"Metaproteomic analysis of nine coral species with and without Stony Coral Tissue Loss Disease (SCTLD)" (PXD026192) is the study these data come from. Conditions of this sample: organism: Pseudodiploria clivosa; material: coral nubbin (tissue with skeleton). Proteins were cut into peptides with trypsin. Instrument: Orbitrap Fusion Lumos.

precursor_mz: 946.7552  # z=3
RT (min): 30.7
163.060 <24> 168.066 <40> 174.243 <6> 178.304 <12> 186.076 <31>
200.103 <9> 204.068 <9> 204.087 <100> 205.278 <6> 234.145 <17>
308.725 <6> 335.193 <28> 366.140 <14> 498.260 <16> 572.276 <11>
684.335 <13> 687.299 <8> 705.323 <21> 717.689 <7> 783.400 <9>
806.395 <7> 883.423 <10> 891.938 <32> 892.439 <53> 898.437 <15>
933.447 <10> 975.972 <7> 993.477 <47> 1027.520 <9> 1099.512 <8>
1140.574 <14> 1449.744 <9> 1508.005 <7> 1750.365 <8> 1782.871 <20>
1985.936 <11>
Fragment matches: 234.145: y2+, 335.193: y3+, 498.260: y4+, 684.335: y5+, 783.400: y6+, 898.437: y7+, 1140.574: y9+, 200.103: b2+, 168.066: HexNAc-2H2O oxonium, 186.076: HexNAc-H2O oxonium, 204.087: HexNAc oxonium, 366.140: HexHexNAc oxonium, 891.938: Y0++, 993.477: Y1++, 1782.871: Y0+, 1985.936: Y1+, 892.439: Y0++ 13C
Rank 1: AQN[Glycan:HexNAc2Hex4]DTINKDVWYTSK picked at isotope +1
Reliability: 90%
Alternative assignments: none in contention
Cleavages seen: 8 of 14; Order not shown by the fragments: A1-Q2, N3-I6, N7-K8, S14-K15